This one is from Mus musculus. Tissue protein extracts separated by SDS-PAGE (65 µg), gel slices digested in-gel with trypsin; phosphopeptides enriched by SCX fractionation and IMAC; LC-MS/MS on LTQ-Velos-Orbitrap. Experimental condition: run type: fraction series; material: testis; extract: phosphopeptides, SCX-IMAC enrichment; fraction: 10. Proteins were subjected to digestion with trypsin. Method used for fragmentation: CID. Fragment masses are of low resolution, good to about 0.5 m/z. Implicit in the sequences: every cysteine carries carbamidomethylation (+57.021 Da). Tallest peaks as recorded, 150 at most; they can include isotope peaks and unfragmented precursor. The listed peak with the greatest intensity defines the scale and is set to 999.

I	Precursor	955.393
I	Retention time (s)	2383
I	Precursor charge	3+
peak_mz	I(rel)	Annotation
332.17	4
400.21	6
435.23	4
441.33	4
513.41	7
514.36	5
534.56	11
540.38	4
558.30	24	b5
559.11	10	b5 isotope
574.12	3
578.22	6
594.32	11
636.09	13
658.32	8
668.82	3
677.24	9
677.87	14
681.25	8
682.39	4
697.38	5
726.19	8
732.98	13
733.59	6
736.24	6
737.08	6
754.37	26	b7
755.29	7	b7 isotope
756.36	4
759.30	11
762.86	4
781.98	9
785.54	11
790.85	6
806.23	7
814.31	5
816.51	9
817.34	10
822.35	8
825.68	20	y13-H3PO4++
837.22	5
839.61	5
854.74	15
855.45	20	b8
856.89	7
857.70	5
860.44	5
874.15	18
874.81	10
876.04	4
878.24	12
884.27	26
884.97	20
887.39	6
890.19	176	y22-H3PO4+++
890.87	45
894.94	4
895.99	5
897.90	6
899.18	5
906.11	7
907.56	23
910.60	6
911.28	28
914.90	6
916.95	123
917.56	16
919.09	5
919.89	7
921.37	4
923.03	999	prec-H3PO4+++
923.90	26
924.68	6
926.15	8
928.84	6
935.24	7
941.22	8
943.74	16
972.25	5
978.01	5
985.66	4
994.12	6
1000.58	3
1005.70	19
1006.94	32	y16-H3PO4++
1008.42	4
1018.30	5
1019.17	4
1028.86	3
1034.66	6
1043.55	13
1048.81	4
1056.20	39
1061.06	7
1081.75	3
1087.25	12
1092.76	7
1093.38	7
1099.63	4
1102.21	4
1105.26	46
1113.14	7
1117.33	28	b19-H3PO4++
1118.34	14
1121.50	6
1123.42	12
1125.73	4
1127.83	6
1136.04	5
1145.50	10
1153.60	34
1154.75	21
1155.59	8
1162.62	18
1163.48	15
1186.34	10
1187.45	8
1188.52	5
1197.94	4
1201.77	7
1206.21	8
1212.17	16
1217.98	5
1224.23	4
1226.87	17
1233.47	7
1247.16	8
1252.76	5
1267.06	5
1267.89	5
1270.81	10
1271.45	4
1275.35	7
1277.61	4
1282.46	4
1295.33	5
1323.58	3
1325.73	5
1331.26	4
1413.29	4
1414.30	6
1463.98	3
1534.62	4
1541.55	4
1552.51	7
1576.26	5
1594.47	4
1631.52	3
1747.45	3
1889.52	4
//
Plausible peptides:
* VSQKDPVTYVS[Phospho]ET[Phospho]DEDDDFVCKK (prob. 90%)
Molecular formula: C115H180N28O51P2S
Matched intensity: 50%
Cleavages seen: 3 of 22
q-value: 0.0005
Protein match: Replication factor C subunit 1 (Rfc1, P35601)
Neutral mass: 2863.157 Da
Residues the ladder does not order: V1-D5, P6-V7, Y9-K23